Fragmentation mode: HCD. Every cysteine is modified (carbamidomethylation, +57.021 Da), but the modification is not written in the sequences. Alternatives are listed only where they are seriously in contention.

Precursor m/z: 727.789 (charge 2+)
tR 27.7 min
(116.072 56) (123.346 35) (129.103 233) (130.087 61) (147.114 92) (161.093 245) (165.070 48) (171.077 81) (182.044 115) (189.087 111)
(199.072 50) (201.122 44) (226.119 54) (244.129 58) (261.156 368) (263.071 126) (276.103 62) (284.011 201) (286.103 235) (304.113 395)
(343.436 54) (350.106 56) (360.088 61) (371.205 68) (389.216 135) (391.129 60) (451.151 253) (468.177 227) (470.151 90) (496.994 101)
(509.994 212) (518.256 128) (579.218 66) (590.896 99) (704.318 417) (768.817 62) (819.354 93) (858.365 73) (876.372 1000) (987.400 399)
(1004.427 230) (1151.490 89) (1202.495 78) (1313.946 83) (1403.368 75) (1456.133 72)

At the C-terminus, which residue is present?
K, that is, lysine.

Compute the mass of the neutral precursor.
The value is 1453.563 Da, the product of (m/z − 1.00728) and 2.

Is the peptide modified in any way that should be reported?
Yep: oxidation on M4.

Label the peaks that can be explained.
y1 147.11; y2 261.16; y3 389.22; y4 518.26; y6 704.32; y7 819.35; y8 876.37; y9 1004.43; b2 189.09; b3 304.11; b4 451.15; b5 579.22; y1-H2O 129.10; y1-NH3 130.09; y2-NH3 244.13; y3-H2O 371.21; y8-H2O 858.37; y9-NH3 987.40; y11-CH4SO 1202.50; b2-H2O 171.08; b3-H2O 286.10; a2 161.09; DM(ox) internal 263.07; M(ox)Q internal 276.10; DM(ox)Q internal 391.13

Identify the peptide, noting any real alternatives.
TSDM(ox)QGDGEEQNK
Confidence in the match: 0.99

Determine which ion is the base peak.
That's y8 at m/z 876.372, in other words the last 8 residues (GDGEEQNK), charge 1+.

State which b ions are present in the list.
b2, b3, b4 and b5.